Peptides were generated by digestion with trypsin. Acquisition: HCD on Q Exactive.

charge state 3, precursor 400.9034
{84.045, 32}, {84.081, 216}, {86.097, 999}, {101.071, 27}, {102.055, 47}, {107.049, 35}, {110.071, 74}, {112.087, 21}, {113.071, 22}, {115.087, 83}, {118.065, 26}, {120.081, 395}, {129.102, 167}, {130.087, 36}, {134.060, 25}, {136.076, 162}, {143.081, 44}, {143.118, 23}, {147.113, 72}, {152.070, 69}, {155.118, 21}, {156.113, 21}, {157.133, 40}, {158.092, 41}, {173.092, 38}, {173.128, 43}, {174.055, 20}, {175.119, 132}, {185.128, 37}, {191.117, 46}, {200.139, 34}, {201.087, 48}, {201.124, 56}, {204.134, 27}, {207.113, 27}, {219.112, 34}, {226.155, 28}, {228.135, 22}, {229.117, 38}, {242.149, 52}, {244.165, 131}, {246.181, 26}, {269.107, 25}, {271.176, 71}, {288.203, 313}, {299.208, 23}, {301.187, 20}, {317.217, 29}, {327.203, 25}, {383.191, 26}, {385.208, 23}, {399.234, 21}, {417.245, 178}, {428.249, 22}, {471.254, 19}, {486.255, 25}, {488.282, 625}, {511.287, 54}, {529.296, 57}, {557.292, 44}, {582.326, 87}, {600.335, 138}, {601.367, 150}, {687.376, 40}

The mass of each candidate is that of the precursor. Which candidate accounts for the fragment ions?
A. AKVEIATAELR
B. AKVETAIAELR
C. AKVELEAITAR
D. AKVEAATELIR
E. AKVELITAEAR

Answer: B

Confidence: 0.99
Assigned peaks: 84.045 = Imm-E-18, 84.081 = Imm-K-17, 86.097 = Imm-L/I, 102.055 = Imm-E, 112.087 = Imm-R-17, 157.133 = int AI-28, 158.092 = y1-17, 173.092 = int TA, 175.119 = y1, 185.128 = int AI, 200.139 = b2, 201.087 = int AE, 201.124 = int VE-28, 229.117 = int VE, 271.176 = y2-17, 288.203 = y2, 299.208 = b3, 301.187 = y5^2, 385.208 = int AIAE, 399.234 = y3-18, 417.245 = y3, 428.249 = b4, 471.254 = y4-17, 488.282 = y4, 511.287 = b5-18, 529.296 = b5, 582.326 = b6-18, 600.335 = b6, 601.367 = y5